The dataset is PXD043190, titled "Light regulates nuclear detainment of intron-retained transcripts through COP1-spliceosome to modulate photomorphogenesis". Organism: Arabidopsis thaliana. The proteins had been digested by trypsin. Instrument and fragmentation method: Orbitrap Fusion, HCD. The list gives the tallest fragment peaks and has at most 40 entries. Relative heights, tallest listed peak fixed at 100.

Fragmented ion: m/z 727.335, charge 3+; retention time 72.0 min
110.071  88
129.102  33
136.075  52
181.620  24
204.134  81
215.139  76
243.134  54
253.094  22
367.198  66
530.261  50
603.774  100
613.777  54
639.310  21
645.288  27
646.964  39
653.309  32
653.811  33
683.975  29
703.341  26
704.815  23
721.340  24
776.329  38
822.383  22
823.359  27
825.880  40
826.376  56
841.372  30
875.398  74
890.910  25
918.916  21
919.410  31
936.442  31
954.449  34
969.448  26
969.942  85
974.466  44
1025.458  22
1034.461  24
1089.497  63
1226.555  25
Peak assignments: immonium H at 110.071, y1-18 at 129.102, immonium Y at 136.075, y2 at 204.134, a2 at 215.139, b2 at 243.134, int. HD at 253.094, y3 at 367.198, y4 at 530.261, b11^2+ at 603.774, y10^2+ at 613.777, y5 at 645.288, b12^2+ at 653.309, b12^2+ 13C at 653.811, parent-18^3+ at 721.340, y6 at 776.329, b8-18 at 823.359, b15^2+ at 825.880, b15^2+ 13C at 826.376, b8 at 841.372, y7 at 875.398, y16^2+ at 918.916, y16^2+ 13C at 919.410, b9-18 at 936.442, b9 at 954.449, y17^2+ at 969.448, y8 at 974.466, y18-17^2+ at 1025.458, y9 at 1089.497, y10 at 1226.555
ID: IETGHSDTIHDVVMDYYGK
Match confidence: 0.99
Molecular formula: C95H142N24O33S | Theoretical neutral mass: 2178.9892 Da | Matched intensity: 81% | Cleavages seen: 12 of 18 | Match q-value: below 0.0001 | Source protein: Protein transport protein SEC13 homolog A (SEC13A, Q9SRI1) | Protein's organism: Arabidopsis thaliana | Precursor neutral mass: 2178.983 Da